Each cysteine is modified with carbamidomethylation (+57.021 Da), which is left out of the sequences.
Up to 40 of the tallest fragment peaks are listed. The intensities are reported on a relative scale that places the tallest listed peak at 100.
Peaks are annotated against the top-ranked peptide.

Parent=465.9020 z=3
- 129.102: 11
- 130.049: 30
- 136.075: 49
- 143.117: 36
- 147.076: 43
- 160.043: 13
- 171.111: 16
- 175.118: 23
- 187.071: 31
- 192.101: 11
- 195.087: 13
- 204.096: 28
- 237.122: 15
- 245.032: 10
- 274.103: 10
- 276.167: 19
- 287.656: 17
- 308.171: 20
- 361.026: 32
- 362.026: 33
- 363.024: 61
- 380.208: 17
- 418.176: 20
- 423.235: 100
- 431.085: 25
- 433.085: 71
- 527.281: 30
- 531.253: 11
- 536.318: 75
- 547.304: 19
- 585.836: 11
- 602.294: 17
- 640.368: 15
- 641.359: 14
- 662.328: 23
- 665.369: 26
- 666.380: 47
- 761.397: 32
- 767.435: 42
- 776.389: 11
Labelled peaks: y1 (175.118) | y2 (276.167) | b3 (418.176) | y3 (423.235) | b4 (531.253) | y4 (536.318) | b5 (602.294) | y5 (665.369) | y6-H2O (776.389)
Call: CKEIAEELFTR, probability 99%
Modified residues: only the fixed ones | Monoisotopic mass: 1394.6864 Da | Precursor error: -1.6 ppm | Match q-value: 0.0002 | From protein: AMP deaminase 2 (AMPD2, Q01433) | Position in protein: 69-79 | Measured neutral mass: 1394.684 Da | Order not fixed by the main ion series: C1-E3

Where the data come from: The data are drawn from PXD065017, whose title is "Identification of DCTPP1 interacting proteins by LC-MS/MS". Sample: Homo sapiens. Enzyme: trypsin. Tandem mass spectra were obtained on Orbitrap Eclipse. Peaks come from MaxQuant's processed lists, in which most multiply charged fragments are given as 1+.